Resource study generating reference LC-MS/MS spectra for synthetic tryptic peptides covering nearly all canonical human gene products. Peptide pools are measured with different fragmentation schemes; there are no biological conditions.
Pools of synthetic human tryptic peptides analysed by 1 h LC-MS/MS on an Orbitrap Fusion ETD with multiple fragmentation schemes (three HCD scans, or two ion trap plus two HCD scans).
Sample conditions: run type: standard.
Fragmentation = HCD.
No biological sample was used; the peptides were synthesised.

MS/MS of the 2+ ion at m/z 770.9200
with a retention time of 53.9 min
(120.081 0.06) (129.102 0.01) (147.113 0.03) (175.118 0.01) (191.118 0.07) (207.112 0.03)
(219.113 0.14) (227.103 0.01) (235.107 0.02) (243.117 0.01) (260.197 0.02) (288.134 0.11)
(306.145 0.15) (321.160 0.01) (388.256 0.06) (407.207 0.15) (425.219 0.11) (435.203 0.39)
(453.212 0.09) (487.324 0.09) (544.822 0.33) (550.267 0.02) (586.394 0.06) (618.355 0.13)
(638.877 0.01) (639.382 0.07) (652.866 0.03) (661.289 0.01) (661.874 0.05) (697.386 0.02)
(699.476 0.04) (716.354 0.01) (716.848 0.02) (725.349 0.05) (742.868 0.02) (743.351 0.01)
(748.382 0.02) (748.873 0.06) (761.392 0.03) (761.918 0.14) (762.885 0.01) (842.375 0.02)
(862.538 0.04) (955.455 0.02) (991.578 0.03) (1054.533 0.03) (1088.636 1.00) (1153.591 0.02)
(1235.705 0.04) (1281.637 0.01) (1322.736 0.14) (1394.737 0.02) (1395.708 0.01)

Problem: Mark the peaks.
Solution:
y(1)	147.113
y(2)	260.197
y(3)	388.256
y(4)	487.324
y(5)	586.394
y(6)	699.476
y(7)	862.538
y(8)	991.578
y(9)	1088.636
y(9)^2+	544.822
y(10)	1235.705
y(10)^2+	618.355
y(11)	1322.736
y(11)^2+	661.874
y(12)^2+	697.386
b(2)	219.113
b(3)	306.145
b(4)	453.212
b(5)	550.267
b(7)	842.375
b(8)	955.455
b(9)	1054.533
b(10)	1153.591
b(12)	1394.737
y(1)-18	129.102
y(11)-18^2+	652.866
b(3)-18	288.134
b(4)-18	435.203
a(2)	191.118
a(4)	425.219
p-18^2+	761.918
int SF-28	207.112
int PE	227.103
int SF	235.107
immonium F	120.081

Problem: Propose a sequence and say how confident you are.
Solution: FASFPEYLVVQIK (prob. 90%)

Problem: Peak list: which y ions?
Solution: y1, y2, y3, y4, y5, y6, y7, y8, y9, y10, y11 and y12.

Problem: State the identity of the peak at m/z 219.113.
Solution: That peak, m/z 219.113, is b(2): the first 2 residues (FA), charge 1+.

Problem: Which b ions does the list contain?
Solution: b2, b3, b4, b5, b7, b8, b9, b10 and b12.

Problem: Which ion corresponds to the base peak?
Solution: At m/z 1088.636: y(9), corresponding to the last 9 residues (PEYLVVQIK), charge 1+.